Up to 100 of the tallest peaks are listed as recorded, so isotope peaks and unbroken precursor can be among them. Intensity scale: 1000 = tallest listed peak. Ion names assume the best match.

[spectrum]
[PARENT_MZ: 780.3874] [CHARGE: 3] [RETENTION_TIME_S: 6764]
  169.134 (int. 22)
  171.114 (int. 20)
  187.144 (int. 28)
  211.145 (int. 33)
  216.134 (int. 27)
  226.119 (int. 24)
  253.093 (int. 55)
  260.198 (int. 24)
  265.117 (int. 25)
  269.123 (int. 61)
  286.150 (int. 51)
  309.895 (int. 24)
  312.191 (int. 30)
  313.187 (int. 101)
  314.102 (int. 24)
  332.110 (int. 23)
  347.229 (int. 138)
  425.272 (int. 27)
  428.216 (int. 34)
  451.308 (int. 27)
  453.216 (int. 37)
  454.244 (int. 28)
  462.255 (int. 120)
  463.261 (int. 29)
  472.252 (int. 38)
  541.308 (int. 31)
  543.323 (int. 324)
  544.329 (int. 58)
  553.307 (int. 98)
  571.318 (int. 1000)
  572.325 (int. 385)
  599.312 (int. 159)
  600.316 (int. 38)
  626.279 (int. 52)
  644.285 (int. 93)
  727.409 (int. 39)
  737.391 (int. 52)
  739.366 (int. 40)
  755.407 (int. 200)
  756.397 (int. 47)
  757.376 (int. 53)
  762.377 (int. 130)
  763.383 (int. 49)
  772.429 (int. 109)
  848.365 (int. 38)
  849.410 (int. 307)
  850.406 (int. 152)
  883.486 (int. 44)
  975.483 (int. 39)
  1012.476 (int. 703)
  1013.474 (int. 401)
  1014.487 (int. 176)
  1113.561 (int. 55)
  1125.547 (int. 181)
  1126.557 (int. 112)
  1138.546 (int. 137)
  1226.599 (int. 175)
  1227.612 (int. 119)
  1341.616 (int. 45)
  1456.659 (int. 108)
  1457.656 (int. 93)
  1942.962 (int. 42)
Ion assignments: 260.198 (y2+ +IK), 347.229 (y3+ +S), 462.255 (y4+ +D), 599.312 (y5+ +H), 762.377 (y6+ +Y), 849.410 (y7+ +S), 1012.476 (y8+ +Y), 1125.547 (y9+ +I), 1226.599 (y10+ +T), 1341.616 (y11+ +D), 1456.659 (y12+ +D), 286.150 (b2+ +ER), 472.252 (b4+ +VS), 571.318 (b5+ +V), 755.407 (b7+ +PS), 883.486 (b8+ +K), 1113.561 (b10+ +DD), 269.123 (b2-NH3+), 454.244 (b4-H2O+), 553.307 (b5-H2O+), 737.391 (b7-H2O+), 543.323 (a5+), 727.409 (a7+), 216.134 (internal-SK), 253.093 (internal-HD), 313.187 (internal-PSK), 332.110 (internal-DDT), 428.216 (internal-PSKD), 644.285 (internal-PSKDDT), 463.261 (y4+ iso1), 544.329 (a5+ iso1), 572.325 (b5+ iso1), 600.316 (y5+ iso1), 763.383 (y6+ iso1), 850.406 (y7+ iso1), 1013.474 (y8+ iso1), 1126.557 (y9+ iso1), 1227.612 (y10+ iso1), 1457.656 (y12+ iso1)
Ranked matches:
1. ERVSVPSKDDTIYSYHDSIK [99%]
Formula: C102H159N27O36 | Calculated monoisotopic mass: 2338.1441 Da | Backbone bonds with an ion: 15 of 19 | Neutral mass: 2338.140 Da | Order not shown by the fragments: E1-R2, V3-S4, P6-S7, I19-K20

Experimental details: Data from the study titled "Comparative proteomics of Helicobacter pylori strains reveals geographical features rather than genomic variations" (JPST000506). Conditions of this sample: organism: Helicobacter pylori. Proteolysis was carried out with trypsin.